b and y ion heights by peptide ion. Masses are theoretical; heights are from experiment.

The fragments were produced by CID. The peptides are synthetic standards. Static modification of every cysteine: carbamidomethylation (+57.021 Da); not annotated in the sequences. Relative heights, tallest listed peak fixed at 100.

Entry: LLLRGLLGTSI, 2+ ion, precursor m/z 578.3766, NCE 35
219.134 -> 20 (y2)
227.175 -> 5 (b2)
320.182 -> 3 (y3)
333.737 -> 3 (b6++)
340.259 -> 1 (b3)
377.203 -> 13 (y4)
418.789 -> 1 (b8++)
465.293 -> 16 (y9++)
469.313 -> 9 (b9++)
490.287 -> 41 (y5)
496.361 -> 12 (b4)
512.829 -> 100 (b10++)
521.835 -> 20 (y10++)
553.382 -> 11 (b5)
603.371 -> 4 (y6)
660.393 -> 7 (y7)
666.466 -> 37 (b6)
779.550 -> 73 (b7)
816.494 -> 7 (y8)
836.572 -> 13 (b8)
929.578 -> 19 (y9)
937.619 -> 49 (b9)
1024.651 -> 20 (b10)
1042.662 -> 3 (y10)

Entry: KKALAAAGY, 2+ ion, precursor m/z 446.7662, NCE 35
182.081 -> 81 (y1)
221.163 -> 4 (b4++)
239.103 -> 91 (y2)
257.197 -> 11 (b2)
292.200 -> 5 (b6++)
310.140 -> 31 (y3)
327.719 -> 9 (b7++)
328.234 -> 10 (b3)
356.229 -> 26 (b8++)
381.177 -> 18 (y4)
382.719 -> 1 (y8++)
441.318 -> 15 (b4)
452.214 -> 4 (y5)
512.355 -> 33 (b5)
565.298 -> 8 (y6)
583.393 -> 56 (b6)
636.335 -> 8 (y7)
654.430 -> 100 (b7)
711.451 -> 61 (b8)
764.430 -> 18 (y8)

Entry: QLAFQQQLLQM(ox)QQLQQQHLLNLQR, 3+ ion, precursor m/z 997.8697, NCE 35
303.178 -> 2 (y2)
313.187 -> 6 (b3)
416.262 -> 8 (y3)
447.269 -> 3 (y7++)
460.255 -> 5 (b4)
511.299 -> 3 (y8++)
530.305 -> 26 (y4)
575.328 -> 6 (y9++)
588.314 -> 4 (b5)
639.357 -> 13 (y10++)
643.389 -> 21 (y5)
695.899 -> 24 (y11++)
716.373 -> 6 (b6)
756.473 -> 18 (y6)
759.929 -> 12 (y12++)
823.958 -> 23 (y13++)
844.431 -> 5 (b7)
893.532 -> 37 (y7)
897.476 -> 64 (y14++)
957.515 -> 9 (b8)
961.505 -> 100 (y15++)
1018.047 -> 97 (y16++)
1021.590 -> 10 (y8)
1070.599 -> 8 (b9)
1074.589 -> 87 (y17++)
1118.568 -> 2 (b18++)
1138.618 -> 67 (y18++)
1149.649 -> 7 (y9)
1198.658 -> 7 (b10)
1202.648 -> 86 (y19++)
1231.652 -> 5 (b20++)
1266.677 -> 55 (y20++)
1277.707 -> 8 (y10)
1288.674 -> 5 (b21++)
1340.211 -> 75 (y21++)
1345.693 -> 7 (b11)
1375.730 -> 89 (y22++)
1390.791 -> 4 (y11)
1409.245 -> 8 (b23++)
1473.752 -> 3 (b12)
1518.850 -> 3 (y12)
1601.810 -> 1 (b13)
1714.895 -> 1 (b14)

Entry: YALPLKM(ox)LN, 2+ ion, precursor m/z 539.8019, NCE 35
235.108 -> 40 (b2)
246.145 -> 2 (y2)
261.141 -> 2 (y4++)
343.715 -> 3 (b6++)
348.192 -> 47 (b3)
366.210 -> 9 (y6++)
393.180 -> 5 (y3)
417.233 -> 9 (b7++)
422.752 -> 55 (y7++)
445.245 -> 6 (b4)
458.270 -> 3 (y8++)
473.775 -> 83 (b8++)
521.275 -> 50 (y4)
558.329 -> 5 (b5)
634.359 -> 2 (y5)
731.412 -> 100 (y6)
833.459 -> 11 (b7)
844.496 -> 12 (y7)
946.543 -> 23 (b8)

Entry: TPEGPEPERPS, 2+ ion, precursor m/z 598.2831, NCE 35
199.108 -> 15 (b2)
203.103 -> 9 (y2)
293.153 -> 5 (y5++)
328.150 -> 19 (b3)
359.204 -> 14 (y3)
385.172 -> 18 (b4)
406.201 -> 13 (y7++)
434.712 -> 8 (y8++)
482.225 -> 3 (b5)
488.246 -> 10 (y4)
497.235 -> 66 (b9++)
499.233 -> 13 (y9++)
545.762 -> 7 (b10++)
547.759 -> 65 (y10++)
585.299 -> 100 (y5)
611.267 -> 22 (b6)
714.342 -> 5 (y6)
811.394 -> 75 (y7)
837.362 -> 8 (b8)
868.416 -> 91 (y8)
993.464 -> 21 (b9)
997.458 -> 29 (y9)

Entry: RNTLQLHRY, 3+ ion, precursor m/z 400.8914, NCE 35
136.079 -> 15 (b2++)
182.081 -> 17 (y1)
186.603 -> 4 (b3++)
238.124 -> 25 (y3++)
243.145 -> 14 (b4++)
271.151 -> 13 (b2)
294.666 -> 31 (y4++)
307.174 -> 11 (b5++)
338.182 -> 22 (y2)
358.696 -> 7 (y5++)
363.716 -> 3 (b6++)
372.199 -> 82 (b3)
415.238 -> 2 (y6++)
432.246 -> 8 (b7++)
465.761 -> 2 (y7++)
475.241 -> 100 (y3)
485.283 -> 76 (b4)
510.297 -> 63 (b8++)
522.783 -> 3 (y8++)
588.325 -> 78 (y4)
613.342 -> 50 (b5)
716.384 -> 33 (y5)
726.426 -> 9 (b6)

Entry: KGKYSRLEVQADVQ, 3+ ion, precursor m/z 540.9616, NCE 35
246.145 -> 3 (y2)
477.282 -> 2 (b4)
529.285 -> 6 (y9++)
531.309 -> 1 (b9++)
595.338 -> 4 (b10++)
630.857 -> 4 (b11++)
688.370 -> 27 (b12++)
737.904 -> 100 (b13++)
746.891 -> 2 (y13++)

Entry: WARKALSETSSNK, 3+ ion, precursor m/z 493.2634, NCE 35
147.113 -> 5 (y1)
258.124 -> 6 (b2)
261.156 -> 5 (y2)
268.637 -> 2 (y5++)
307.182 -> 12 (b5++)
333.159 -> 2 (y6++)
348.188 -> 8 (y3)
363.724 -> 35 (b6++)
376.675 -> 4 (y7++)
407.240 -> 16 (b7++)
414.225 -> 6 (b3)
433.217 -> 4 (y8++)
435.220 -> 31 (y4)
471.761 -> 19 (b8++)
522.285 -> 10 (b9++)
532.783 -> 3 (y10++)
536.267 -> 70 (y5)
542.320 -> 13 (b4)
565.801 -> 15 (b10++)
609.317 -> 24 (b11++)
610.833 -> 14 (y11++)
613.357 -> 14 (b5)
646.352 -> 34 (y12++)
665.310 -> 51 (y6)
666.339 -> 100 (b12++)
726.441 -> 21 (b6)
752.342 -> 58 (y7)
813.473 -> 4 (b7)
865.426 -> 7 (y8)
936.463 -> 1 (y9)
942.516 -> 4 (b8)

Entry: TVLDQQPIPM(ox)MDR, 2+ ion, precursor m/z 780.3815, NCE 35
421.186 -> 2 (y3)
429.234 -> 2 (b4)
557.293 -> 1 (b5)
568.222 -> 1 (y4)
623.781 -> 2 (y10++)
665.275 -> 100 (y5)
680.323 -> 16 (y11++)
685.352 -> 7 (b6)
729.858 -> 1 (y12++)
875.411 -> 51 (y7)
895.488 -> 18 (b8)